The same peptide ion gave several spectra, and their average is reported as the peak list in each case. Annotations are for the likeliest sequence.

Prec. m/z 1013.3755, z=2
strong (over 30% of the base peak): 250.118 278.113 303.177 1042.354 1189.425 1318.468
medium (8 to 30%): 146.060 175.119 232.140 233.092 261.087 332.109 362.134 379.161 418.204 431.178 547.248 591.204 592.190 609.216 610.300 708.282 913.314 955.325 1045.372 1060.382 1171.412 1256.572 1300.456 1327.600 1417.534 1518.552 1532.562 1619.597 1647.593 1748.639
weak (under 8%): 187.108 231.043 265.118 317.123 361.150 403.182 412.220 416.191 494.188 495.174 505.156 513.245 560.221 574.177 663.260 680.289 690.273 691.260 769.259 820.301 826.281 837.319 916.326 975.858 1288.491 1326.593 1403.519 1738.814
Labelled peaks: y1 175.119, y2 232.140, y3 303.177, y4 418.204, y5 547.248, y6 955.325, y7 1042.354, y8 1189.425, y9 1318.468, y10 1417.534, y11 1532.562, y12 1647.593, y13 1748.639, b2 278.113, b3 379.161, b4 494.188, b5 609.216, b6 708.282, b7 837.319, y8-18 1171.412, y9-18 1300.456, b2-17 261.087, b3-18 361.150, b3-17 362.134, b5-18 591.204, b5-17 592.190, b6-18 690.273, b6-17 691.260, b7-17 820.301, a2 250.118, a6 680.289, internal YT 265.118, internal TDD 332.109, internal TDDV 431.178, internal YTDD 495.174
Rank 1: NYTDDVEFSC(+305.07)EDAGR [near certain]
Modifications: glutathionylation on C10; Chemical formula: C80H116N22O36S2; Calculated monoisotopic mass: 2024.7364 Da; Intensity explained: 73%; Bonds covered: 13 of 14; Protein match: 2-isopropylmalate synthase (leuA, P09151); Position in protein: 131-145; Residues whose order the peaks leave open: N1-Y2

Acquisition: Sample source (organism): Escherichia coli. Spectra were acquired by HCD fragmentation.